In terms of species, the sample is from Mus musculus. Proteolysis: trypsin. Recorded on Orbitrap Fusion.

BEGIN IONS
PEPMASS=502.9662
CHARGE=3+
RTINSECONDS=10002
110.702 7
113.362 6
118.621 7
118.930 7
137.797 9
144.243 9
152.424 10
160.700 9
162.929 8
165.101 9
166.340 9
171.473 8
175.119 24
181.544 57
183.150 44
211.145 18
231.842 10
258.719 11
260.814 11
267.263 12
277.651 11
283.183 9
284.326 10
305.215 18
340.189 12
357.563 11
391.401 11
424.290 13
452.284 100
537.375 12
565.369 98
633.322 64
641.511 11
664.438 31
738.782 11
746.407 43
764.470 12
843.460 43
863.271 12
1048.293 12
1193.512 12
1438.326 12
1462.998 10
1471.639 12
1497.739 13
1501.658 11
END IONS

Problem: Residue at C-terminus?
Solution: Residue: arginine (R).

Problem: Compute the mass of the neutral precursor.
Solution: It comes to 1505.877 Da, via (m/z − 1.00728) × 3.

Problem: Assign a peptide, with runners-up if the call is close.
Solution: [TMTpro]-FLVPIESIER
How sure: high
Alternatives: -

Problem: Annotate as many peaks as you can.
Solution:
| m/z | ion |
|---|---|
| 175.119 | y1 |
| 183.150 | internal-PI-CO |
| 211.145 | internal-PI |
| 305.215 | tag ion |
| 340.189 | internal-PIE |
| 424.290 | a1 |
| 452.284 | b1 |
| 537.375 | a2 |
| 565.369 | b2 |
| 633.322 | y5 |
| 664.438 | b3 |
| 746.407 | y6 |
| 843.460 | y7 |

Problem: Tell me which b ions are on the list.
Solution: b1, b2 and b3.